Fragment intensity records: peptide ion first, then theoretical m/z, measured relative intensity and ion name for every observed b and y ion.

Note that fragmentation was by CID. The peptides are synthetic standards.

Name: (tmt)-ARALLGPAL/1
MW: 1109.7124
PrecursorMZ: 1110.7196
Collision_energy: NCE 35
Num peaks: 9
457.308 40 b2
528.346 23 b3
583.381 3 y6
641.430 34 b4
754.514 69 b5
810.520 20 y8
811.535 69 b6
908.588 17 b7
979.625 100 b8

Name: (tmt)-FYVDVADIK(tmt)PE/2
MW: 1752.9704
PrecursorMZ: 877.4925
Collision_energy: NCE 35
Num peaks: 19
377.239 8 b1
540.302 10 b2
602.371 6 y3
639.370 7 b3
689.377 20 y10++
715.455 29 y4
754.397 35 b4
755.440 100 b9++
803.966 4 b10++
830.482 6 y5
853.466 11 b5
901.519 8 y6
924.503 6 b6
1000.588 15 y7
1039.530 35 b7
1115.615 8 y8
1152.614 8 b8
1214.683 5 y9
1377.746 4 y10

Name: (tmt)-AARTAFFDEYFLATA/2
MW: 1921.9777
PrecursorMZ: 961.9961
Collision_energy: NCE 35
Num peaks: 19
555.301 22 b8++
619.822 9 b9++
700.430 2 b5
701.354 23 b10++
774.888 66 b11++
776.378 2 y13++
814.398 1 y7
831.430 93 b12++
847.499 3 b6
866.948 100 b13++
917.472 39 b14++
929.425 6 y8
994.567 2 b7
1109.594 10 b8
1238.637 4 b9
1401.700 5 b10
1548.768 5 b11
1661.853 2 b12
1732.890 2 b13

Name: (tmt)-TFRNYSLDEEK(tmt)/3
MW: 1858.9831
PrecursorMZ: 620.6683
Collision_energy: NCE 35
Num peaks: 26
188.642 1 y1++
317.697 6 b3++
331.218 2 b1
375.198 4 y4++
376.276 17 y1
431.740 1 y5++
456.250 3 b5++
475.256 3 y6++
478.286 1 b2
499.766 6 b6++
505.318 23 y2
556.787 12 y7++
613.822 100 b8++
634.387 56 b3
678.343 22 b9++
691.859 1 y9++
742.865 8 b10++
749.388 16 y4
765.393 5 y10++
862.472 7 y5
911.494 2 b5
949.504 3 y6
998.526 1 b6
1112.567 2 y7
1226.637 4 b8
1484.722 1 b10

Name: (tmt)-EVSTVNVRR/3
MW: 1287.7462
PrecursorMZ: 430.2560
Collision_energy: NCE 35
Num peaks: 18
175.119 39 y1
215.648 5 y3++
272.669 10 y4++
322.204 11 y5++
331.220 9 y2
359.213 24 b1
372.727 6 y6++
416.243 49 y7++
458.281 19 b2
465.778 20 y8++
544.331 37 y4
545.313 28 b3
557.825 100 b8++
643.400 3 y5
646.361 46 b4
745.429 9 b5
859.472 6 b6
958.541 4 b7

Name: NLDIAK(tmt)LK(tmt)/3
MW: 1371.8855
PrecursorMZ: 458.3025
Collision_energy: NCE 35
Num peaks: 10
228.134 24 b2
343.161 18 b3
376.276 43 y1
423.812 26 y3++
442.774 60 b6++
489.360 31 y2
499.316 32 b7++
515.873 41 y5++
527.282 8 b5
573.387 100 y6++

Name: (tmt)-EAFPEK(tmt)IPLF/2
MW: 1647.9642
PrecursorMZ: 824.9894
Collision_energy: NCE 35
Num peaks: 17
359.213 9 b1
376.223 4 y3
430.250 15 b2
489.307 1 y4
577.318 28 b3
580.839 55 b6++
637.381 100 b7++
685.908 7 b8++
742.450 26 b9++
803.414 9 b5
846.565 6 y5
975.608 1 y6
1072.660 33 y7
1160.672 5 b6
1219.729 6 y8
1273.756 15 b7
1290.766 6 y9

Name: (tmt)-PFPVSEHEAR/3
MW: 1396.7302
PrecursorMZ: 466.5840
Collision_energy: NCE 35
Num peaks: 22
175.119 13 y1
188.103 1 y3++
246.156 28 y2
256.632 37 y4++
321.154 9 y5++
327.223 6 b1
364.670 23 y6++
375.199 35 y3
414.204 13 y7++
474.291 100 b2
512.258 78 y4
536.265 6 y9++
571.344 5 b3
576.798 41 b8++
612.317 17 b9++
641.300 20 y5
670.413 37 b4
728.332 65 y6
757.445 10 b5
827.401 6 y7
886.487 16 b6
924.453 2 y8

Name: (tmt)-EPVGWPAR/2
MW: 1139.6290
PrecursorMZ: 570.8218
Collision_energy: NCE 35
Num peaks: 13
175.119 8 y1
343.209 6 y3
359.213 54 b1
456.266 2 b2
529.288 4 y4
555.334 14 b3
586.310 7 y5
612.355 15 b4
685.378 3 y6
782.431 100 y7
798.435 37 b5
895.488 1 b6
966.525 17 b7

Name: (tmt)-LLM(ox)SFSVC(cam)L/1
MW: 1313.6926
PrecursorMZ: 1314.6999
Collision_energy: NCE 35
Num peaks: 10
456.338 16 b2
603.374 13 b3
690.406 15 b4
712.333 1 y6
837.474 40 b5
859.369 3 y7
924.506 58 b6
972.453 4 y8
1023.575 100 b7
1183.605 67 b8

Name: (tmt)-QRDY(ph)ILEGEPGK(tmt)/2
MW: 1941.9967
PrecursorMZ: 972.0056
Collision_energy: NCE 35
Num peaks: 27
358.229 4 b1
376.276 15 y1
433.297 3 y2
514.330 6 b2
530.350 100 y3
614.302 3 b7++
629.357 30 b3
659.393 3 y4
707.334 2 b9++
715.344 2 y10++
716.414 43 y5
755.861 2 b10++
784.371 3 b11++
793.395 5 y11++
845.457 18 y6
872.386 5 b4
958.541 8 y7
985.471 4 b5
1071.625 6 y8
1098.555 7 b6
1227.597 41 b7
1284.619 6 b8
1314.654 26 y9
1413.661 62 b9
1429.681 5 y10
1567.735 3 b11
1585.782 3 y11

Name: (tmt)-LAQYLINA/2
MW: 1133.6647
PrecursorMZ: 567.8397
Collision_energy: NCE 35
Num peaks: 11
204.098 29 y2
317.182 13 y3
343.254 2 b1
414.291 2 b2
430.266 4 y4
542.350 7 b3
593.329 2 y5
705.413 15 b4
721.388 1 y6
818.497 63 b5
931.581 100 b6

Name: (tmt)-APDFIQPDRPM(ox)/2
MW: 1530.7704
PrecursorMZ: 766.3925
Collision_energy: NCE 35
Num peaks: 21
263.106 4 y2
301.207 38 b1
398.260 1 b2
419.207 25 y3
513.287 100 b3
534.234 1 y4
567.766 9 y9++
616.292 4 y10++
631.287 20 y5
635.343 52 b9++
660.355 15 b4
683.869 6 b10++
759.345 3 y6
773.440 10 b5
872.429 7 y7
901.498 44 b6
1019.498 80 y8
1113.578 56 b8
1134.525 1 y9
1231.578 62 y10
1269.679 2 b9